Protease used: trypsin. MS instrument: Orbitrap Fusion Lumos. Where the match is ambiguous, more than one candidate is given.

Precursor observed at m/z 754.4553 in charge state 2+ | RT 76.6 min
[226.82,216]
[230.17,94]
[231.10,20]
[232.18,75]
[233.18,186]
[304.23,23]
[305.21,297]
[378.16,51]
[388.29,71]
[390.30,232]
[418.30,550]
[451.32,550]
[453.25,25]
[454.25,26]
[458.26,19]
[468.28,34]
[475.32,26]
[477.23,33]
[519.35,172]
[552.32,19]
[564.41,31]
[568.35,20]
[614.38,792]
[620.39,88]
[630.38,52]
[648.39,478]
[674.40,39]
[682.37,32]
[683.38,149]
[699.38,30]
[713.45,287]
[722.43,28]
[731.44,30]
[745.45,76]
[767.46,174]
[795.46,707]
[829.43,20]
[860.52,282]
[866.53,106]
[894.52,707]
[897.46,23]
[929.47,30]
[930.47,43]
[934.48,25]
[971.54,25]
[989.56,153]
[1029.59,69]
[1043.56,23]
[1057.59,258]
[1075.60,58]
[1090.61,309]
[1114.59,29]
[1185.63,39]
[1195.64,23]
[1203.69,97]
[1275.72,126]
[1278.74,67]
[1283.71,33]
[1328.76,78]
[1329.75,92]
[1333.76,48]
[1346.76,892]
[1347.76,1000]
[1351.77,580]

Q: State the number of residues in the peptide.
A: 7 residues.

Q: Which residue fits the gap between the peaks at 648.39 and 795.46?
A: It works out to 147.07, which fits phenylalanine (F) (residue mass 147.07).

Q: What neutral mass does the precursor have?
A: (m/z − 1.00728) × 2 = 1506.896 Da.

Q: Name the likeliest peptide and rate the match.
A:
1) (+304.21)-LTEFVYK(+304.21) | 99%

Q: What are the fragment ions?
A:
451.32 → y1
614.38 → y2
713.45 → y3
860.52 → y4
989.56 → y5
1090.61 → y6
418.30 → b1
519.35 → b2
648.39 → b3
795.46 → b4
894.52 → b5
1057.59 → b6
971.54 → y5-H2O
630.38 → b3-H2O
390.30 → a1
620.39 → a3
767.46 → a4
866.53 → a5
1029.59 → a6
745.45 → p-H2O 2+
231.10 → internal TE
378.16 → internal TEF
477.23 → internal TEFV
305.21 → whole tag

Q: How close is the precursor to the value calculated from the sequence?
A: m/z calculated: 754.4544. Resulting error: +1.2 ppm.

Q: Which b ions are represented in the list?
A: b1, b2, b3, b4, b5 and b6.

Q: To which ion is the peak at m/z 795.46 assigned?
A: m/z 795.46, ion b4, the first 4 residues (LTEF), charge 1+.

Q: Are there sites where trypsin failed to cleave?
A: None present.